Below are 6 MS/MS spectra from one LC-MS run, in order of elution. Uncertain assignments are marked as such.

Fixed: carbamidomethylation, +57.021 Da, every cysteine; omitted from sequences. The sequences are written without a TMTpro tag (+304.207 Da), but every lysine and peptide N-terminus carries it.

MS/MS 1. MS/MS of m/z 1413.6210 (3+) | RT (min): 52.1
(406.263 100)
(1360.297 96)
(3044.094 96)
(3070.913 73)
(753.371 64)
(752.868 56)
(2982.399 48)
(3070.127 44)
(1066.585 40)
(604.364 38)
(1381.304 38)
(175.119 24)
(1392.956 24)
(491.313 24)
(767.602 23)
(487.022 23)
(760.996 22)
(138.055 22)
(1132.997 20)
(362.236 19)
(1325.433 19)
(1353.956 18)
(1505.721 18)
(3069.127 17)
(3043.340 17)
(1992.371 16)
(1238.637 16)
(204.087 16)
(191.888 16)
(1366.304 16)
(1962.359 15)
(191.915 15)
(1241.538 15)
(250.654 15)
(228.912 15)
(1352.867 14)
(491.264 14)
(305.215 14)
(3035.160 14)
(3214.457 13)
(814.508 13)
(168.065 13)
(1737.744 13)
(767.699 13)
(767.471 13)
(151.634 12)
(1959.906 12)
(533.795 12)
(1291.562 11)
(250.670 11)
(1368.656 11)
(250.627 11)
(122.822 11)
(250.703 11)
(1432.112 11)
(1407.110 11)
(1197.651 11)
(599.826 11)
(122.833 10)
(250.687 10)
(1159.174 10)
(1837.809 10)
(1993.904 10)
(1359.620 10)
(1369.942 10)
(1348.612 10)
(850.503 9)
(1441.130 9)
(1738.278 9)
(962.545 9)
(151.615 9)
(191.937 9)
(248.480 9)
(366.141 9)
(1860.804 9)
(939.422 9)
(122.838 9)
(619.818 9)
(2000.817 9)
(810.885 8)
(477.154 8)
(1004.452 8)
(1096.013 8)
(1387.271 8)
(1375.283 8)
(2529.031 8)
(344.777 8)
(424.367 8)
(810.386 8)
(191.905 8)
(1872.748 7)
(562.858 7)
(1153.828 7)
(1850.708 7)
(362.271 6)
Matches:
- TPTPLM(+15.99)ANDS(+79.97)TETSEAGEEEEDHEGDSENKER [0.60]
- TPTPLM(+15.99)ANDST(+79.97)ETSEAGEEEEDHEGDSENKER [0.10]
- TPTPLM(+15.99)ANDSTETS(+79.97)EAGEEEEDHEGDSENKER [0.10]
- TPTPLM(+15.99)ANDSTET(+79.97)SEAGEEEEDHEGDSENKER [0.05]
Positional isomers that this scan does not fully resolve.
Matched peaks (top candidate): {"406.263": "b1", "753.371": "y10^2+ iso1", "752.868": "y10^2+", "1066.585": "y6", "604.364": "b3", "175.119": "y1", "1238.637": "y8", "305.215": "whole tag", "814.508": "b5", "533.795": "y6^2+", "1197.651": "b9-CH4SO", "850.503": "y4", "1860.804": "y13-NH3", "939.422": "y13^2+", "619.818": "y8^2+", "810.885": "y11^2+ iso1", "810.386": "y11^2+"}

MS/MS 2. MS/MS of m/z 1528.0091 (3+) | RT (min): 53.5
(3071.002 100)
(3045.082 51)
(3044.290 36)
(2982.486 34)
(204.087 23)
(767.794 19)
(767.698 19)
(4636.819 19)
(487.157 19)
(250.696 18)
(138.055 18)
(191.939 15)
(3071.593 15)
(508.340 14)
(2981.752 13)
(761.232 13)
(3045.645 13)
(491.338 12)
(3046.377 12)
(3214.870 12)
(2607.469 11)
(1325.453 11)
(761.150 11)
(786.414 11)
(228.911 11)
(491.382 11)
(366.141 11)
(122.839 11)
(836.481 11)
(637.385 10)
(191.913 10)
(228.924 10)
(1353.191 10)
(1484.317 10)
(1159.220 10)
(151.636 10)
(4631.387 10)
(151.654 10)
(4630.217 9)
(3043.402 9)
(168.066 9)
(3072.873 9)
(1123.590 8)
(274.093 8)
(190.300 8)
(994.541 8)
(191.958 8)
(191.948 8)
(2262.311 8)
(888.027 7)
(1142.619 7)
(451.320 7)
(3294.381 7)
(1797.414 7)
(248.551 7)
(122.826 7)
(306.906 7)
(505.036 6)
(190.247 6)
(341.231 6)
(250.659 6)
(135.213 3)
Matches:
- KEGGGDSSASSPTEEEQEQGEMSACS(+79.97)DEGTAQEGK [0.20]
- KEGGGDSSASSPTEEEQEQGEMS(+79.97)ACSDEGTAQEGK [0.20]
- KEGGGDSSASS(+79.97)PTEEEQEQGEMSACSDEGTAQEGK [0.05]
- KEGGGDSSASSPT(+79.97)EEEQEQGEMSACSDEGTAQEGK [0.05]
- anything else [0.50]
Positional isomers that this scan does not fully resolve.
Matched peaks (top candidate): {"508.340": "y2", "786.414": "b11^2+", "836.481": "y5", "637.385": "y3", "1123.590": "y8", "994.541": "y7", "451.320": "y1"}

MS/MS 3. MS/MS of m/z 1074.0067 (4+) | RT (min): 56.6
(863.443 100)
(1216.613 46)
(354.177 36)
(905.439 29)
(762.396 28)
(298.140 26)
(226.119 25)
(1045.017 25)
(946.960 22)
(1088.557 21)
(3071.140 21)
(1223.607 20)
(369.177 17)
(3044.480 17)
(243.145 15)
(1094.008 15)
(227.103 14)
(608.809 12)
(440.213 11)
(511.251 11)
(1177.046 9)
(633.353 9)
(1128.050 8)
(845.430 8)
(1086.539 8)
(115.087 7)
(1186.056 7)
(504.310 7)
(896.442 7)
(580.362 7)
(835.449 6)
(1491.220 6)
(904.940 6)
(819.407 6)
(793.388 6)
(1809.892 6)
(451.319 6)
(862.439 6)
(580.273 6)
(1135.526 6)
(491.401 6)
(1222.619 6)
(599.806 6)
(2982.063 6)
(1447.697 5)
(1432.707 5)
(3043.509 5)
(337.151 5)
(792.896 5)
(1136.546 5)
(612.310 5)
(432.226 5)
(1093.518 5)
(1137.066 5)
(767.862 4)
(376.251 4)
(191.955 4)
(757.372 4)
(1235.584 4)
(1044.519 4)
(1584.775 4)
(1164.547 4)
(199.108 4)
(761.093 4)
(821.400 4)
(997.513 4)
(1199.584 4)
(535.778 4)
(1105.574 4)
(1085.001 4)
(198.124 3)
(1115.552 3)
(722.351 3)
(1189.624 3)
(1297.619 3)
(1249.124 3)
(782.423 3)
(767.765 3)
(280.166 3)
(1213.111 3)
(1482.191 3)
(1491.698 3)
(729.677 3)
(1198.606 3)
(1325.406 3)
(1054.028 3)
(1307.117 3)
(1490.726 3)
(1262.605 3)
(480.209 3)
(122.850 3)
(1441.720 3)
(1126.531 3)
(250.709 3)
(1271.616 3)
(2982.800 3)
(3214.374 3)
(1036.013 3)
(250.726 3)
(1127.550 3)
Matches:
- AQEETPQQPEAAAAVTT(+79.97)PVT(+79.97)PAGHSHPETNSNEK [0.70]
- AQEETPQQPEAAAAVT(+79.97)TPVT(+79.97)PAGHSHPETNSNEK [0.15]
- anything else [0.15]
Positional isomers that this scan does not fully resolve.
Matched peaks (top candidate): {"863.443": "b5", "1216.613": "b8", "354.177": "int(PQQ)", "762.396": "b4", "298.140": "int(PEA)", "226.119": "int(PAG)", "1088.557": "b7", "369.177": "int(PEAA)", "440.213": "int(PEAAA)", "511.251": "int(PEAAAA)", "633.353": "b3", "845.430": "b5-H2O", "504.310": "b2", "580.362": "y2", "835.449": "a5", "904.940": "y14^2+", "451.319": "y1", "580.273": "int(PQQPE)", "1222.619": "y8", "1093.518": "y17^2+", "376.251": "b1", "1044.519": "y17-H3PO4^2+", "1584.775": "b12", "1199.584": "b8-NH3", "1085.001": "y17-NH3^2+", "1198.606": "b8-H2O"}

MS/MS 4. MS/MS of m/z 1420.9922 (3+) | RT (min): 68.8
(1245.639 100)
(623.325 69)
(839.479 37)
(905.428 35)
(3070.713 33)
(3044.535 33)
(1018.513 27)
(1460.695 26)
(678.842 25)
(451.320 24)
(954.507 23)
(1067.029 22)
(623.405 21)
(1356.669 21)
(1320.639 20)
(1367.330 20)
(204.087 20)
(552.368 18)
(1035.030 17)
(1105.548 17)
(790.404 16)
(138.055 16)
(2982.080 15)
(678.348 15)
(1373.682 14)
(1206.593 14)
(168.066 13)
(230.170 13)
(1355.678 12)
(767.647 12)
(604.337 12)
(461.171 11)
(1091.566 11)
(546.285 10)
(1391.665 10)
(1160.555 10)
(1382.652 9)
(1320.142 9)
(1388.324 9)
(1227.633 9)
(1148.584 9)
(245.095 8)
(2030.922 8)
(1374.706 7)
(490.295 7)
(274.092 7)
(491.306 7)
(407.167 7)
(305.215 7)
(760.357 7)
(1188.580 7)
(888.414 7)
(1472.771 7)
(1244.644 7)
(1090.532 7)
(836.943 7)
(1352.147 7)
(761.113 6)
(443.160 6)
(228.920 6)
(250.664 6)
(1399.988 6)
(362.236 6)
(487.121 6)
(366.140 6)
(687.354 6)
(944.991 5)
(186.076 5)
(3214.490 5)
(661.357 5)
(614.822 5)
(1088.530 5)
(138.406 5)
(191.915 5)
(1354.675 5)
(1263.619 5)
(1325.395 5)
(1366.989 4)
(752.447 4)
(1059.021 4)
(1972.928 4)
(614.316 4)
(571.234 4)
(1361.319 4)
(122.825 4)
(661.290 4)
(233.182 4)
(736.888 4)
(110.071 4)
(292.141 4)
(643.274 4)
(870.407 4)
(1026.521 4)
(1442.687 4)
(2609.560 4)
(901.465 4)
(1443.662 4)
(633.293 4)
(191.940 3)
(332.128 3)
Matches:
- GQNGEDLSTGGAS(+79.97)PSAEGEPM(+15.99)SESLVQPGHDSEATK [0.98]
Matched peaks: {"1245.639": "y9", "623.325": "y9^2+", "839.479": "y5", "905.428": "b6", "1018.513": "b7", "1460.695": "b13-H3PO4", "678.842": "y10-NH3^2+", "451.320": "y1", "954.507": "y6", "1067.029": "y17^2+", "623.405": "y3", "1356.669": "y10-NH3", "1320.639": "b11", "552.368": "y2", "1035.030": "y17-CH4SO^2+", "1105.548": "b8", "790.404": "b5", "678.348": "y10-H2O^2+", "1206.593": "b9", "1355.678": "y10-H2O", "604.337": "b3", "461.171": "int(EPM(+15.99)S)", "1091.566": "y7", "546.285": "y7^2+", "1391.665": "b12", "1320.142": "y23-CH4SO^2+", "1388.324": "precursor-H3PO4^3+", "1227.633": "y9-H2O", "1148.584": "y8", "245.095": "int(PM(+15.99))", "2030.922": "b19-H3PO4", "490.295": "b2", "407.167": "int(PGHD)", "305.215": "whole tag", "1188.580": "b9-H2O", "1472.771": "y11", "836.943": "y13^2+", "1352.147": "y23^2+", "362.236": "b1", "687.354": "y10^2+", "944.991": "y15^2+", "661.357": "b4", "614.822": "y9-H2O^2+ iso1", "1088.530": "b8-NH3", "1263.619": "b10", "752.447": "y4", "614.316": "y9-H2O^2+", "571.234": "int(PSAEGE)", "661.290": "int(PM(+15.99)SESL)", "736.888": "y11^2+", "110.071": "immonium H", "292.141": "int(PGH)", "901.465": "y14^2+", "332.128": "int(PM(+15.99)S)"}

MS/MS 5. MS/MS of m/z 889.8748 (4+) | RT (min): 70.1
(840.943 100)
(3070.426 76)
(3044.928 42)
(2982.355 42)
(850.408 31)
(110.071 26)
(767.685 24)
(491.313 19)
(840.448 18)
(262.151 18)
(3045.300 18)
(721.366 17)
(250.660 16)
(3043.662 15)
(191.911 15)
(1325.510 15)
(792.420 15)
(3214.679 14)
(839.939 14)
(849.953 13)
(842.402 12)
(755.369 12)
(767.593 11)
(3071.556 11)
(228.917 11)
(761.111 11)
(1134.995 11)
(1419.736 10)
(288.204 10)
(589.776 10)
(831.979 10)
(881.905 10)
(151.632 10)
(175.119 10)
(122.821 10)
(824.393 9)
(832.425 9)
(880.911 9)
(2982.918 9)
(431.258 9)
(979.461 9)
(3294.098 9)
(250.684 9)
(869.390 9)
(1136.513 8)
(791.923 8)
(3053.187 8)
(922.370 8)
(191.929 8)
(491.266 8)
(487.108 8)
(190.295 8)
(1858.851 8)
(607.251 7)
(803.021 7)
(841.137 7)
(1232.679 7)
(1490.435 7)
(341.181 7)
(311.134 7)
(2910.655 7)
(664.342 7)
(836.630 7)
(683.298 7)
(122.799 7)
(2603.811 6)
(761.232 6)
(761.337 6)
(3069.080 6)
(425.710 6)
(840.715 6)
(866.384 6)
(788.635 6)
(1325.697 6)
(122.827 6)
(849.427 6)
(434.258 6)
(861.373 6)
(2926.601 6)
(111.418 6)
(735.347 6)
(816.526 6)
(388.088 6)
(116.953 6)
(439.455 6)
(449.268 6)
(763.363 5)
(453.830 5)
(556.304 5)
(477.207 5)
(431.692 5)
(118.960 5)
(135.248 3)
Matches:
- ETEGEEQAQYMHVGSCQHLS(+79.97)S(+79.97)SAEELR [0.40]
- ETEGEEQAQYMHVGSCQHLS(+79.97)SS(+79.97)AEELR [0.25]
- ETEGEEQAQYMHVGSCQHLSS(+79.97)S(+79.97)AEELR [0.20]
- anything else [0.15]
Positional isomers that this scan does not fully resolve.
Matched peaks (top candidate): {"850.408": "b5", "110.071": "immonium H", "721.366": "b4", "1134.995": "b17^2+", "288.204": "y2", "175.119": "y1", "979.461": "b6", "869.390": "b12^2+", "607.251": "y15^3+", "664.342": "b3", "434.258": "b1", "861.373": "y15-H3PO4^2+"}

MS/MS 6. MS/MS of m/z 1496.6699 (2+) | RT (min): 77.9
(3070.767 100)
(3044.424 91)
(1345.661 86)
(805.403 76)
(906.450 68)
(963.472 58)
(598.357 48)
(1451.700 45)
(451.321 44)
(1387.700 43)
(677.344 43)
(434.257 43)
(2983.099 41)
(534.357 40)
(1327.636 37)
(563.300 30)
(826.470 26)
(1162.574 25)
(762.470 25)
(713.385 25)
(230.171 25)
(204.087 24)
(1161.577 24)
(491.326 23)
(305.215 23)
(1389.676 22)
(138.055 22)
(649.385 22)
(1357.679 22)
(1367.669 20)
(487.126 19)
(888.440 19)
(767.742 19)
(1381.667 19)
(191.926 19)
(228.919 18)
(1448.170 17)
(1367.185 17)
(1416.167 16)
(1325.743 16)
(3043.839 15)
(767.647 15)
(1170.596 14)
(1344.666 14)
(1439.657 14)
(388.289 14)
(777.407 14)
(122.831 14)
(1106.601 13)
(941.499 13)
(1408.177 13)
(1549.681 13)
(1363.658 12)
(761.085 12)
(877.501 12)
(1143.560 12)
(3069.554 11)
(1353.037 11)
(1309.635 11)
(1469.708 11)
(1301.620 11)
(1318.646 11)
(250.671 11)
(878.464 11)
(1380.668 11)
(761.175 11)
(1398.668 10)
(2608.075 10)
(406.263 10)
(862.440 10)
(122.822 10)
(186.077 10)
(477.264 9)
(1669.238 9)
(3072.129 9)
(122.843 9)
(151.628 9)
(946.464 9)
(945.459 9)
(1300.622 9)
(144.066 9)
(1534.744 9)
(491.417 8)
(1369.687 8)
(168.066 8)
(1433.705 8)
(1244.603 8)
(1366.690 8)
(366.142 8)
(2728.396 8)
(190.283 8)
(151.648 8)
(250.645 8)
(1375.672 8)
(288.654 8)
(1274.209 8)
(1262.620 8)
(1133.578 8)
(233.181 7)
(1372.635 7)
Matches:
- EENQTGPTTT(+79.97)PS(+79.97)DTQDLDM(+15.99)K [0.85]
- anything else [0.15]
Matched peaks: {"1345.661": "b10-H3PO4", "805.403": "b4", "906.450": "b5", "963.472": "b6", "598.357": "y2", "1451.700": "y10-H3PO4", "451.321": "y1", "677.344": "b3", "434.257": "b1", "534.357": "y2-CH4SO", "563.300": "b2", "826.470": "y4", "1162.574": "b8 iso1", "762.470": "y4-CH4SO", "713.385": "y3", "1161.577": "b8", "305.215": "whole tag", "649.385": "y3-CH4SO", "888.440": "b5-H2O", "1170.596": "y7", "777.407": "a4", "1106.601": "y7-CH4SO", "941.499": "y5", "1549.681": "y10", "877.501": "y5-CH4SO", "1143.560": "b8-H2O", "406.263": "a1", "946.464": "b6-H2O iso1", "945.459": "b6-H2O", "1244.603": "b9-H2O", "1262.620": "b9", "1133.578": "a8"}

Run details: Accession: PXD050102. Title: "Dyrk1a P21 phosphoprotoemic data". The sample comes from Mus musculus. Conditions of this sample: material: whole brain; time: postnatal day 21; extract: phosphopeptide immunoaffinity enrichment. The protease here was trypsin. The instrument in this experiment was Orbitrap Fusion; ions were fragmented by HCD.